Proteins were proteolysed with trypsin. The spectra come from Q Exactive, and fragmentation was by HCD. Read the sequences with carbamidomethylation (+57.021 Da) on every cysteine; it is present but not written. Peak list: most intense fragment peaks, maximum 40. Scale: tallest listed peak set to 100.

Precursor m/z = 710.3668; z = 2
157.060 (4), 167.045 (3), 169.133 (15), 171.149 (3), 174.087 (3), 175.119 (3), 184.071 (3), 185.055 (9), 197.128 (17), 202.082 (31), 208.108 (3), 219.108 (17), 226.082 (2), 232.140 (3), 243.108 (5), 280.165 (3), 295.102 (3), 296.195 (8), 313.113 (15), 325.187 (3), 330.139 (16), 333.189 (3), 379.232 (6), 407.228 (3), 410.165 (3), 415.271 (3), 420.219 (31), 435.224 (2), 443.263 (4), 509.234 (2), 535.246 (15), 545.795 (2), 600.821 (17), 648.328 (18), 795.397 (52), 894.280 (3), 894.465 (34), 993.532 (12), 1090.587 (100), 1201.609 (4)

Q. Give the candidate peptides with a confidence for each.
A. SNQPVVFIDSTGR - very high

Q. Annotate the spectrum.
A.
- 169.133: int. PV-CO
- 174.087: a2
- 175.119: y1
- 184.071: b2-H2O
- 185.055: b2-NH3
- 197.128: int. PV
- 202.082: b2
- 232.140: y2
- 243.108: int. NQ
- 296.195: int. PVV
- 313.113: b3-NH3
- 325.187: int. QPV
- 330.139: b3
- 333.189: y3
- 410.165: b4-NH3
- 420.219: y4
- 443.263: int. PVVF
- 509.234: b5-NH3
- 535.246: y5
- 545.795: y10^2+
- 600.821: y11-H2O^2+
- 648.328: y6
- 795.397: y7
- 894.465: y8
- 993.532: y9
- 1090.587: y10
- 1201.609: y11-NH3

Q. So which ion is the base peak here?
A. That's y10 at m/z 1090.587, in other words the last 10 residues (PVVFIDSTGR), charge 1+.

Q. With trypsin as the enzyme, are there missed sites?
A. Missed cleavages: none.